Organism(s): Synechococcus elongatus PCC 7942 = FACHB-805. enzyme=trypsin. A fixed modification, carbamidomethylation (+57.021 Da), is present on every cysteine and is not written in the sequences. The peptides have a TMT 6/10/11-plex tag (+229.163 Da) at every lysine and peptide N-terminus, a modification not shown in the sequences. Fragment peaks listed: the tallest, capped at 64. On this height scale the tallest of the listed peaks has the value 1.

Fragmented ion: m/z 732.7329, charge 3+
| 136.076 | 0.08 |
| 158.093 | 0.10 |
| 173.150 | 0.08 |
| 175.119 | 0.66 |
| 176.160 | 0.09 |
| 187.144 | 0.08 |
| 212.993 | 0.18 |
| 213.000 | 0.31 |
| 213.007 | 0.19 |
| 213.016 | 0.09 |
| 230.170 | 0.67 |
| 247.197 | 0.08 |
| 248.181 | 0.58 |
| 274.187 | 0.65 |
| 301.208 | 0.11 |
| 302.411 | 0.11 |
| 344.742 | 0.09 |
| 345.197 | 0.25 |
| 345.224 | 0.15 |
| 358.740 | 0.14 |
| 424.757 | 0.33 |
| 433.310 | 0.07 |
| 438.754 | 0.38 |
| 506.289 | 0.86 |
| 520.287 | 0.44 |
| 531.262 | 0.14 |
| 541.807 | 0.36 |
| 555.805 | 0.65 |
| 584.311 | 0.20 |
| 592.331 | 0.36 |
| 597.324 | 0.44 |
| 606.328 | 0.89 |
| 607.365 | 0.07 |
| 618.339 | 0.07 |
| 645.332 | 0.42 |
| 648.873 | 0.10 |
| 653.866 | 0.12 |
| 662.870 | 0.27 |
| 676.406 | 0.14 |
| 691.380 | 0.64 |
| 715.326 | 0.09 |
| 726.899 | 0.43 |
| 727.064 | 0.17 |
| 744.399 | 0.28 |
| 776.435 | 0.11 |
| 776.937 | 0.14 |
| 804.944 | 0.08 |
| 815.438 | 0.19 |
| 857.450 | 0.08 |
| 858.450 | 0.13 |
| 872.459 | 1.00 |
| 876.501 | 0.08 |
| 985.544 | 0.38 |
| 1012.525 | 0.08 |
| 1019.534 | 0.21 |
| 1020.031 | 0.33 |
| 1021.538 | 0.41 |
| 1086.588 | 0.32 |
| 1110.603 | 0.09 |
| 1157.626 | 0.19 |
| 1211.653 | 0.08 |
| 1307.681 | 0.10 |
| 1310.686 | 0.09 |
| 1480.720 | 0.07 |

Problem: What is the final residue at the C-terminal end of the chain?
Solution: R, arginine.

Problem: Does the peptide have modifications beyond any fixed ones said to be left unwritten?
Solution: None to report.

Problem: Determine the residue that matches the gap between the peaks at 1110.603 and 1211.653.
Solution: Here the gap is 101.050, a match for threonine (T) with its residue mass of 101.048.

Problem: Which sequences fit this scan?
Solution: KECYATIGAVGNAEVR (0.99)

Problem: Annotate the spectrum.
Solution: 136.076 -> imm Y | 158.093 -> y1-NH3 | 175.119 -> y1 | 230.170 -> cleaved tag | 274.187 -> y2 | 358.740 -> b2++ | 438.754 -> b3++ | 520.287 -> b4++ | 555.805 -> b5++ | 597.324 -> b6-H2O++ | 606.328 -> b6++ | 645.332 -> y6 | 653.866 -> b7-H2O++ | 662.870 -> b7++ | 691.380 -> b8++ | 726.899 -> b9++ | 727.064 -> precursor-NH3+++ | 744.399 -> y7 | 776.435 -> b10++ | 776.937 -> b10++ iso1 | 804.944 -> b11++ | 815.438 -> y8 | 872.459 -> y9 | 876.501 -> b3 | 985.544 -> y10 | 1086.588 -> y11 | 1110.603 -> b5 | 1157.626 -> y12 | 1211.653 -> b6 | 1480.720 -> y14

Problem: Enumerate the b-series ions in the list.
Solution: b2, b3, b4, b5, b6, b7, b8, b9, b10 and b11.

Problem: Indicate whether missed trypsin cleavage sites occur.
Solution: Yes, 1: after K1.